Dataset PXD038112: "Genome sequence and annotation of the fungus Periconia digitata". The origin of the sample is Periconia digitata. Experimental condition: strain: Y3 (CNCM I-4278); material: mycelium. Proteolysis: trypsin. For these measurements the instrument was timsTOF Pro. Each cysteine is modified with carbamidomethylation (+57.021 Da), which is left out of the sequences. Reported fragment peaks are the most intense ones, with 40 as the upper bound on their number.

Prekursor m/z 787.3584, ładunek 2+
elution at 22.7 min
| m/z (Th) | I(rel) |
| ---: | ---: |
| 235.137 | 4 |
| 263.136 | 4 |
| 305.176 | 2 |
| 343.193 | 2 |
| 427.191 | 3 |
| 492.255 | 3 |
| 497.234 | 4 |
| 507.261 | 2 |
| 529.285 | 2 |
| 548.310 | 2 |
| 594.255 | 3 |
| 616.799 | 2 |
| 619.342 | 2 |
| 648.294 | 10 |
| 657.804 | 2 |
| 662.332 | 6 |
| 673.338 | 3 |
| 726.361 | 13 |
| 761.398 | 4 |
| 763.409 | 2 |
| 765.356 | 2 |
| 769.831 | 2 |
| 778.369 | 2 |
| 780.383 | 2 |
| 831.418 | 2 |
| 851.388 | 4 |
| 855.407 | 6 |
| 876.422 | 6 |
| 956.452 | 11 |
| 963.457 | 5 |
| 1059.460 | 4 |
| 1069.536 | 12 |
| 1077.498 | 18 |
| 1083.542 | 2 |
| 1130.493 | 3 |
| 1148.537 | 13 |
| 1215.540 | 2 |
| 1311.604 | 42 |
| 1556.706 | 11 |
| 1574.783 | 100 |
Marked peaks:
305.176  y(3) +SAK
662.332  y(6) +DEL
761.398  y(7) +V
876.422  y(8) +D
963.457  y(9) +S
1077.498  y(10) +N
1148.537  y(11) +A
1311.604  y(12) +Y
263.136  b(2) +YV
497.234  b(4) +YA
529.285  y(5)-H2O
594.255  b(5)-NH3
778.369  parent-H2O 2+
Best match: YVYANSDVDELSAK (confident)
PTMs: none; Theoretical neutral mass: 1572.7308 Da; Cleavages seen: 8 of 13; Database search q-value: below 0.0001
Probably mixed in: SAALYLTEPHPYGR [z=2] - b(4) 343.193, y(4) 492.255, b(6) 619.342, y(6) 726.361, y(7) 855.407, y(8) 956.452, y(9) 1069.536, b(10) 1083.542